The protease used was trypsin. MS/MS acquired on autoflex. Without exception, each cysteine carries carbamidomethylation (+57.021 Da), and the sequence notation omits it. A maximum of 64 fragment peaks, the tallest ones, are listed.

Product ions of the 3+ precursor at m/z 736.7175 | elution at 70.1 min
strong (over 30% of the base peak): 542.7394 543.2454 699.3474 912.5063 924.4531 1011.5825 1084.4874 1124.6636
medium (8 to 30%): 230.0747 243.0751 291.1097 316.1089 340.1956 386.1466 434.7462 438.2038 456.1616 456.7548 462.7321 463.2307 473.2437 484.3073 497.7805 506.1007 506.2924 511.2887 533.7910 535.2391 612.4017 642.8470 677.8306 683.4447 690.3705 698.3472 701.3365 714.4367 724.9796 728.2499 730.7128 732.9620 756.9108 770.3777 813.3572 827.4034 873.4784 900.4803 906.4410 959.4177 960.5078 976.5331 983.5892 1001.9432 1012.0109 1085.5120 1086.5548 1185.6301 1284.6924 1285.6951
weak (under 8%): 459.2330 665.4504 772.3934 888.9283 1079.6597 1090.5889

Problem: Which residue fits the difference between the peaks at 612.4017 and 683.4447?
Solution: The peaks are 71.0430 apart, matching alanine (A) with residue mass 71.0371.

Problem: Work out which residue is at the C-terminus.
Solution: H (histidine).

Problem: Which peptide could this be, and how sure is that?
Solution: KGTVLLADNVICPGAPDFLAH
Confidence: 0.99

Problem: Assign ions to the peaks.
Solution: 924.4531 -> y9; 699.3474 -> y6; 1011.5825 -> b10; 912.5063 -> b9; 1084.4874 -> y10; 1124.6636 -> b11; 543.2454 -> y10^2 isotope; 542.7394 -> y10^2; 827.4034 -> y8; 506.2924 -> b10^2; 340.1956 -> y3; 612.4017 -> b6; 683.4447 -> b7; 456.7548 -> b9^2; 497.7805 -> b10-NH3^2; 462.7321 -> y9^2; 1012.0109 -> y19^2; 730.7128 -> parent-H2O^3; 906.4410 -> y9-H2O; 983.5892 -> a10; 230.0747 -> int. DN; 1284.6924 -> b12; 770.3777 -> y7; 386.1466 -> int. CPGA; 642.8470 -> b12^2

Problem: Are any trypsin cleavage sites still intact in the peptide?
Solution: Yes, 1: after K1.